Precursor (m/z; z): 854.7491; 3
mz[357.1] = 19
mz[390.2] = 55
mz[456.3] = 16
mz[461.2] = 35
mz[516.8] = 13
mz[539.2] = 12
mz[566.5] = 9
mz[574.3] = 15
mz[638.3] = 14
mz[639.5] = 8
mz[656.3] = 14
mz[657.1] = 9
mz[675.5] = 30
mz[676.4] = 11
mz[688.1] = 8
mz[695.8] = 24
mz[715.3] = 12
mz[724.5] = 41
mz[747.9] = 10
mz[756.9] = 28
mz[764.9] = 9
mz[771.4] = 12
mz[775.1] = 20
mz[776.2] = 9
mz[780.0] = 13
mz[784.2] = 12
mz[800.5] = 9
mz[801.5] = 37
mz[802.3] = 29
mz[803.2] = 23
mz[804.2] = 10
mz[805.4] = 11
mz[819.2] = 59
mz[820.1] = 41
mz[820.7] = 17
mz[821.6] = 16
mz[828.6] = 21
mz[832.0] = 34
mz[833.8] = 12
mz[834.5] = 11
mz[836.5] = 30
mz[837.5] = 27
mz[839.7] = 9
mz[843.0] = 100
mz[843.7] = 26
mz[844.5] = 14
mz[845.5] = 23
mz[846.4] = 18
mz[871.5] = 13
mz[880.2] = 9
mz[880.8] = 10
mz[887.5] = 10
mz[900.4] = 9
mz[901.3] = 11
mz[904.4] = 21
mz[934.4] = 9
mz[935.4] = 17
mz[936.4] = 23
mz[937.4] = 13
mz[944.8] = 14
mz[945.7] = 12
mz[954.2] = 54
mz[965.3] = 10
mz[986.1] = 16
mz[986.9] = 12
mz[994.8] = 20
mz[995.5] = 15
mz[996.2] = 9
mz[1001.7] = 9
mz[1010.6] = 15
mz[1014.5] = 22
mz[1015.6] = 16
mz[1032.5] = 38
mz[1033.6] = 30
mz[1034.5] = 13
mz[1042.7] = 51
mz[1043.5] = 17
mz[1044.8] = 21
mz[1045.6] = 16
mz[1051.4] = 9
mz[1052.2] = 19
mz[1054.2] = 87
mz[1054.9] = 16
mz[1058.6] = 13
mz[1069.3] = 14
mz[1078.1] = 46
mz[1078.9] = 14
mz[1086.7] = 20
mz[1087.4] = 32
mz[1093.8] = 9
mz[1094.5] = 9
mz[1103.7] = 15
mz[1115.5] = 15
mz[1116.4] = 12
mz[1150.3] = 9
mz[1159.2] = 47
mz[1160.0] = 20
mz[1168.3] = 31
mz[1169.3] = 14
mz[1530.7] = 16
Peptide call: NIEVSLDENTGN(+0.98)GSVQTQTLASQR
ID confidence: good, 95%
Mods: deamidation on N12
Elemental formula: C103H172N32O44
Calculated mass: 2561.2205 Da
Intensity explained: 42%
Bond coverage: 17 of 23
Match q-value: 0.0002
Order not shown by the fragments: N1-I2, N12-S14, T17-Q18, S22-R24
Matched peaks: 390.2 y3 | 461.2 y4 | 574.3 y5 | 675.5 y6 | 904.4 y8 | 1032.5 y9 | 566.5 y10²⁺ | 695.8 y13²⁺ | 724.5 y14²⁺ | 775.1 y15²⁺ | 832.0 y16²⁺ | 954.2 y18²⁺ | 1010.6 y19²⁺ | 1054.2 y20²⁺ | 1103.7 y21²⁺ | 1168.3 y22²⁺ | 357.1 b3 | 456.3 b4 | 656.3 b6 | 771.4 b7 | 900.4 b8 | 1014.5 b9 | 1115.5 b10 | 1530.7 b15 | 1087.4 b21²⁺ | 1042.7 b20-H2O²⁺ | 1078.1 b21-H2O²⁺ | 638.3 y12²⁺ or b6-H2O | 676.4 y6+i | 1015.6 b9+i | 1033.6 y9+i | 1116.4 b10+i

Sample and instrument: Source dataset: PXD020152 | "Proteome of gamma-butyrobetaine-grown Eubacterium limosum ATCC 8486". Sample source (organism): Eubacterium limosum. Recorded for this sample: strain: ATCC 8486; genome: CP019962.1; material: cells; treatment: gamma-butyrobetaine as growth substrate; dose: 50 mM; medium: defined anaerobic low salt medium. The protease here was trypsin. The instrument was Orbitrap Fusion. Expect fragment mass errors of up to 0.5 m/z.